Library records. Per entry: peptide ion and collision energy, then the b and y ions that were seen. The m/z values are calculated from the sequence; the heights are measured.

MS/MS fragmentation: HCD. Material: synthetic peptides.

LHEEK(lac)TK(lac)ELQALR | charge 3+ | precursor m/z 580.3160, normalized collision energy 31
175.119 : 100 y(1)
251.150 : 24 b(2)
288.203 : 12 y(2)
355.179 : 2 b(5) 2+
359.240 : 26 y(3)
365.216 : 12 y(6) 2+
380.193 : 13 b(3)
405.703 : 1 b(6) 2+
465.274 : 2 y(7) 2+
487.299 : 39 y(4)
509.235 : 40 b(4)
570.283 : 5 b(8) 2+
600.383 : 52 y(5)
709.352 : 17 b(5)
729.425 : 54 y(6)
810.399 : 20 b(6)
929.541 : 10 y(7)

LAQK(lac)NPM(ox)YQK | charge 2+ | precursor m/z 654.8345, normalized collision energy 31
147.113 : 43 y(1)
185.128 : 42 b(2)
275.171 : 11 y(2)
313.187 : 34 b(3)
314.177 : 4 b(5) 2+
362.703 : 1 b(6) 2+
436.221 : 1 b(7) 2+
438.235 : 18 y(3)
498.745 : 5 y(7) 2+
513.303 : 13 b(4)
562.774 : 16 y(8) 2+
581.782 : 1 b(9) 2+
585.270 : 5 y(4)
598.292 : 9 y(9) 2+
627.346 : 7 b(5)
682.323 : 100 y(5)
724.399 : 1 b(6)
796.366 : 79 y(6)
871.434 : 1 b(7)
996.482 : 33 y(7)
1034.498 : 1 b(8)
1124.541 : 6 y(8)
1195.578 : 6 y(9)

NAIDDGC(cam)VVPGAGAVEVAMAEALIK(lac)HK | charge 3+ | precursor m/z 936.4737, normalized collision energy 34
147.113 : 7 y(1)
186.087 : 73 b(2)
284.172 : 38 y(2)
299.171 : 60 b(3)
414.198 : 7 b(4)
484.288 : 55 y(3)
529.225 : 6 b(5)
586.247 : 6 b(6)
597.372 : 23 y(4)
710.456 : 20 y(5)
781.493 : 27 y(6)
819.948 : 7 y(15) 2+
883.977 : 3 y(17) 2+
910.536 : 26 y(7)
932.503 : 100 y(18) 2+
981.573 : 40 y(8)
982.038 : 20 y(19) 2+
1112.613 : 46 y(9)
1169.526 : 1 b(12)
1183.650 : 68 y(10)
1282.719 : 36 y(11)
1411.761 : 44 y(12)
1510.830 : 21 y(13)
1581.867 : 8 y(14)
1638.888 : 14 y(15)
1766.947 : 5 y(17)
1864.000 : 36 y(18)

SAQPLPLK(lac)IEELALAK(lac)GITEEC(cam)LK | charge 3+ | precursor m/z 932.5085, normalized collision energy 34
147.113 : 63 y(1)
159.076 : 79 b(2)
260.197 : 36 y(2)
287.135 : 90 b(3)
384.188 : 53 b(4)
454.266 : 28 b(8) 2+
497.272 : 79 b(5)
707.409 : 17 b(7)
907.525 : 43 b(8)
949.466 : 100 y(8)
1020.609 : 50 b(9)
1278.694 : 53 b(11)
1391.778 : 15 b(12)
1462.815 : 29 b(13)

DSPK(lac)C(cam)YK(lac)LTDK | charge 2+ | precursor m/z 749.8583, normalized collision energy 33
147.113 : 97 y(1)
203.066 : 31 b(2)
262.140 : 67 y(2)
300.119 : 7 b(3)
363.187 : 100 y(3)
476.271 : 80 y(4)
500.235 : 17 b(4)
676.388 : 46 y(5)
839.451 : 95 y(6)
1199.598 : 59 y(8)
1237.577 : 13 b(9)

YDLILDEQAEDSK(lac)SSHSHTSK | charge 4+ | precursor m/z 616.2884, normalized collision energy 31
147.113 : 55 y(1)
234.145 : 34 y(2)
279.098 : 54 b(2)
335.193 : 26 y(3)
348.675 : 3 y(6) 2+
392.182 : 100 b(3)
435.707 : 2 y(8) 2+
505.266 : 66 b(4)
559.283 : 11 y(5)
579.281 : 47 y(10) 2+
618.350 : 14 b(5)
636.794 : 49 y(11) 2+
696.342 : 2 y(6)
701.316 : 56 y(12) 2+
733.377 : 18 b(6)
736.834 : 91 y(13) 2+
783.374 : 25 y(7)
800.864 : 10 y(14) 2+
865.385 : 9 y(15) 2+
870.406 : 20 y(8)
922.898 : 21 y(16) 2+
952.431 : 4 b(16) 2+
979.440 : 18 y(17) 2+
990.478 : 15 b(8)
1035.982 : 2 y(18) 2+
1157.555 : 8 y(10)
1272.582 : 5 y(11)
1472.661 : 7 y(13)
1729.762 : 1 y(15)

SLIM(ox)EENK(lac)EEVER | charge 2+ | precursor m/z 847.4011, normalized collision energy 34
175.119 : 100 y(1)
201.123 : 12 b(2)
304.162 : 20 y(2)
314.207 : 13 b(3)
1033.487 : 32 b(8)
1162.530 : 31 b(9)
1291.572 : 16 b(10)
1390.641 : 17 b(11)

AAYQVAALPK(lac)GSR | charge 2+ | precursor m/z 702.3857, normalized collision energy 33
143.081 : 4 b(2)
175.119 : 4 y(1)
262.151 : 1 y(2)
306.145 : 8 b(3)
319.172 : 3 y(3)
365.216 : 1 y(6) 2+
434.203 : 11 b(4)
519.289 : 1 y(4)
533.272 : 7 b(5)
604.309 : 4 b(6)
616.341 : 49 y(5)
675.346 : 3 b(7)
729.425 : 24 y(6)
788.430 : 1 b(8)
800.462 : 39 y(7)
871.500 : 100 y(8)
970.568 : 51 y(9)
1098.627 : 10 y(10)
1261.690 : 1 y(11)

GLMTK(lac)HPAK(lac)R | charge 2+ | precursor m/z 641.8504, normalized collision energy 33
171.113 : 9 b(2)
175.119 : 22 y(1)
302.153 : 6 b(3)
340.696 : 5 y(5) 2+
375.235 : 5 y(2)
440.754 : 10 y(6) 2+
446.272 : 7 y(3)
491.277 : 11 y(7) 2+
543.325 : 100 y(4)
556.798 : 23 y(8) 2+
680.384 : 57 y(5)
740.376 : 8 b(6)
880.500 : 25 y(6)
981.548 : 30 y(7)
1112.588 : 21 y(8)

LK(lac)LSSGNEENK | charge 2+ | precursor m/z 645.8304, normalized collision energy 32
147.113 : 12 y(1)
261.156 : 11 y(2)
314.207 : 100 b(2)
390.198 : 8 y(3)
427.292 : 20 b(3)
451.235 : 1 b(8) 2+
489.230 : 1 y(9) 2+
519.241 : 5 y(4)
572.778 : 1 b(10) 2+
589.288 : 5 y(10) 2+
633.284 : 3 y(5)
658.377 : 1 b(6)
690.305 : 10 y(6)
772.420 : 1 b(7)
777.337 : 20 y(7)
864.369 : 68 y(8)
977.453 : 81 y(9)
1030.505 : 2 b(9)
1144.548 : 1 b(10)
1177.570 : 4 y(10)

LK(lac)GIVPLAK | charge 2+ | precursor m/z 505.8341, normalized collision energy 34
147.113 : 19 y(1)
218.150 : 20 y(2)
314.207 : 18 b(2)
331.234 : 4 y(3)
340.721 : 1 b(6) 2+
371.229 : 21 b(3)
428.287 : 100 y(4)
449.292 : 17 y(8) 2+
484.313 : 4 b(4)
527.355 : 15 y(5)
583.381 : 6 b(5)
640.439 : 5 y(6)
680.434 : 1 b(6)
697.461 : 69 y(7)
793.518 : 1 b(7)
897.577 : 12 y(8)

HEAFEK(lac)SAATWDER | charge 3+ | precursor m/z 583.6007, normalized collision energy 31
175.119 : 100 y(1)
267.109 : 46 b(2)
304.162 : 61 y(2)
338.146 : 24 b(3)
353.661 : 10 y(5) 2+
407.690 : 23 b(6) 2+
419.188 : 10 y(3)
451.206 : 25 b(7) 2+
485.214 : 26 b(4)
605.268 : 50 y(4)
614.257 : 48 b(5)
706.315 : 71 y(5)
706.328 : 71 y(11) 2+
723.320 : 1 b(12) 2+
777.353 : 41 y(6)
806.368 : 2 y(13) 2+
814.373 : 16 b(6)
848.390 : 26 y(7)
901.405 : 4 b(7)
935.422 : 30 y(8)
1043.479 : 9 b(9)
1135.538 : 2 y(9)
1144.527 : 2 b(10)